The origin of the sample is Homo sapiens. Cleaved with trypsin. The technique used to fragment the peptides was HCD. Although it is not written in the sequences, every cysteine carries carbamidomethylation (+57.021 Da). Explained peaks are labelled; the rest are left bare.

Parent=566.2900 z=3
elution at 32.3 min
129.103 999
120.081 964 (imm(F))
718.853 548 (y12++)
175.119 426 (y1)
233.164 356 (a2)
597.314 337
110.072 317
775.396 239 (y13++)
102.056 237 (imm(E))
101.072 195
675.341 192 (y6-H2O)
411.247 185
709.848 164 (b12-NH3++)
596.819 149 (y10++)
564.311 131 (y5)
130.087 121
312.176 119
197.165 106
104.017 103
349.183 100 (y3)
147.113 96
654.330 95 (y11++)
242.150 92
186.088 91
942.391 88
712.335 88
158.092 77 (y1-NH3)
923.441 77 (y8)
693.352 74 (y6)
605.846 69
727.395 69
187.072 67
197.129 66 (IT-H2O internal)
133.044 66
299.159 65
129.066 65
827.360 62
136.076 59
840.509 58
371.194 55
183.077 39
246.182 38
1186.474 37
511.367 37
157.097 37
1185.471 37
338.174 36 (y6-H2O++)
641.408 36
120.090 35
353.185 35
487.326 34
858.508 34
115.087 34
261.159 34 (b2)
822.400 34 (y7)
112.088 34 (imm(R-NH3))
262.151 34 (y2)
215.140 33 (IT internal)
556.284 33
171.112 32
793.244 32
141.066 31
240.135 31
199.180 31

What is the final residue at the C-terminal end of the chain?
R, that is, arginine.

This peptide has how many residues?
14 residues in total.

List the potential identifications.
{"FIEDRITEESKSSR": "secure"}